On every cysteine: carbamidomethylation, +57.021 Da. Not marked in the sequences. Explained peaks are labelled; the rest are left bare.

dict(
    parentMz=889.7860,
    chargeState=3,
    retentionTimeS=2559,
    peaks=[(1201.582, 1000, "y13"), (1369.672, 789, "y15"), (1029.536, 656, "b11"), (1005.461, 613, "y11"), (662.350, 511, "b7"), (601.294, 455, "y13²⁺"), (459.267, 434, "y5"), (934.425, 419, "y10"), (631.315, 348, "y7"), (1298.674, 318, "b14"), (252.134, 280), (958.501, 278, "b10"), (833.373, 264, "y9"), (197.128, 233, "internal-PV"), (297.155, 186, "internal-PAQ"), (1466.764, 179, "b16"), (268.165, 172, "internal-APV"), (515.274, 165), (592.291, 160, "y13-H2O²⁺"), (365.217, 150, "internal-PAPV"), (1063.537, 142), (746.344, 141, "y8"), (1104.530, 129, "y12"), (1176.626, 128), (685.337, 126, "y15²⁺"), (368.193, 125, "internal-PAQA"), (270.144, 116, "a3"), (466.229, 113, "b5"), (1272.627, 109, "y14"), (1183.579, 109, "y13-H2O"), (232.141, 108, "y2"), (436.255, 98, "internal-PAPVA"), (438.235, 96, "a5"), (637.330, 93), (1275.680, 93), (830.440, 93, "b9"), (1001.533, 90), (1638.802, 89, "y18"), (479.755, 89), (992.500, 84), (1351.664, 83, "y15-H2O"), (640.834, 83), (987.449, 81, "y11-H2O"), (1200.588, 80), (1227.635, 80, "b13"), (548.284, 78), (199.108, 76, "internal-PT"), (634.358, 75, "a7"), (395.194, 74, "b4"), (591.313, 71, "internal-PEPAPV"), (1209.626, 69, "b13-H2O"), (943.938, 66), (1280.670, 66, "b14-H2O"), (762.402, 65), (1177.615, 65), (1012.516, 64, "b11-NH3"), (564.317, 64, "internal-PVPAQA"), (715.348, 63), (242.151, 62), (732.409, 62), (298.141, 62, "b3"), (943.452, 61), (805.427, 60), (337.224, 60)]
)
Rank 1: APEPAPVPAQAPTAPAPVATSN[+0.9840]GDGGIGR - 98%
Monoisotopic mass: 2666.3300 Da
Backbone bonds with an ion: 19 of 28
Species: Frankia alni
Residues whose order the peaks leave open: A1-E3, P6-V7, P8-A9, P12-T13, G23-D24, G25-I27, G28-R29

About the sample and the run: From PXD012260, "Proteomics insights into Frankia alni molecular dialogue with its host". Sampled organism(s): Frankia alni ACN14a. Proteolysis was carried out with trypsin. For these measurements the instrument was Q Exactive.